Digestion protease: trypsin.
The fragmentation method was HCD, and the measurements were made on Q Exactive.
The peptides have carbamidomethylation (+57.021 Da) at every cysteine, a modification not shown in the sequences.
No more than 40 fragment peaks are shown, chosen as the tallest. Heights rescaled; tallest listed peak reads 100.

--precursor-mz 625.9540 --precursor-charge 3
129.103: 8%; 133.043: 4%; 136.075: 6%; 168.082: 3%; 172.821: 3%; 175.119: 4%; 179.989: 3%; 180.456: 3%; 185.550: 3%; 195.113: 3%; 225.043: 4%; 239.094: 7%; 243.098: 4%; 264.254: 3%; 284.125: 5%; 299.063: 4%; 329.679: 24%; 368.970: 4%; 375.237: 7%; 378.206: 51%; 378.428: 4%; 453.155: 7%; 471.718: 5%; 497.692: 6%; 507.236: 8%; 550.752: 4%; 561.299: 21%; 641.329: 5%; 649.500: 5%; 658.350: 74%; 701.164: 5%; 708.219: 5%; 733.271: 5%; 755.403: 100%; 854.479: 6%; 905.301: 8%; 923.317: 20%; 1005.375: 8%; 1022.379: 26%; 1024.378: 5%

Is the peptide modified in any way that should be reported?
Negative.

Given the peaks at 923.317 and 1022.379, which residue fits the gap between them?
They sit 99.062 apart, and that matches valine (V) (residue mass 99.068).

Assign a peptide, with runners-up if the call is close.
CSCYHGGTVVPPGEVTR
Match confidence: firm, 99%

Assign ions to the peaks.
133.043 is a1, 136.075 is Y immonium, 175.119 is y1, 195.113 is internal PP, 284.125 is internal PGE, 329.679 is y6^2+, 375.237 is y3, 378.206 is y7^2+, 453.155 is b8-18^2+, 561.299 is y5, 641.329 is y6-17, 658.350 is y6, 708.219 is b5, 755.403 is y7, 854.479 is y8, 905.301 is b8-18, 923.317 is b8, 1022.379 is b9

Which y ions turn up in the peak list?
y1, y3, y5, y6, y7 and y8.

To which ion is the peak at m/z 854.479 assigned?
What appears at m/z 854.479 is y8, namely the last 8 residues (VPPGEVTR), charge 1+.

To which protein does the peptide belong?
LOW QUALITY PROTEIN: mucin-2 (LOC106592222, A0ABM3CDV4), residues 736 to 752.

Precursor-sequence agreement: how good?
Calculation gives m/z 625.9541, hence an error of -0.1 ppm.